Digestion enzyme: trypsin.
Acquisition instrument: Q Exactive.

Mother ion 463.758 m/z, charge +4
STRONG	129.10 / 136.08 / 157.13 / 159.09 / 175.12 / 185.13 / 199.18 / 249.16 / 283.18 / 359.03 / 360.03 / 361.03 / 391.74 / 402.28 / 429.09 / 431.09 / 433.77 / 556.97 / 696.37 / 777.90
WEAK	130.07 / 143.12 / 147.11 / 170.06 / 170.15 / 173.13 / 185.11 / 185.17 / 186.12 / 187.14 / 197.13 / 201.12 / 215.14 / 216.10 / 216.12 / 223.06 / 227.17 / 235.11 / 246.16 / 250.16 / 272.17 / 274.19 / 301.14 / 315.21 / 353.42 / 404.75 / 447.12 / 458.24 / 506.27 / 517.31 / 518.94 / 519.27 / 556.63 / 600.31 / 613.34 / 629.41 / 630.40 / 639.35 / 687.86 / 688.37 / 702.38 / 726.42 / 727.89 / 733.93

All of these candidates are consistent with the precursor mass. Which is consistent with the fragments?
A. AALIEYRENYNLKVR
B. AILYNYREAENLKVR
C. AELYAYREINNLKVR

Answer: B
Matches among the b and y ions: 5 for A, 11 for B and 5 for C.

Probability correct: 0.99
Ions assigned: 136.08 = immonium Y, 157.13 = a2+, 175.12 = y1+, 185.13 = b2+, 274.19 = y2+, 315.21 = y5++, 402.28 = y3+, 518.94 = y12+++, 519.27 = y12+++ isotope, 556.63 = y13+++, 556.97 = y13+++ isotope, 629.41 = y5+, 639.35 = y10++, 687.86 = y11-NH3++, 696.37 = y11++, 777.90 = y12++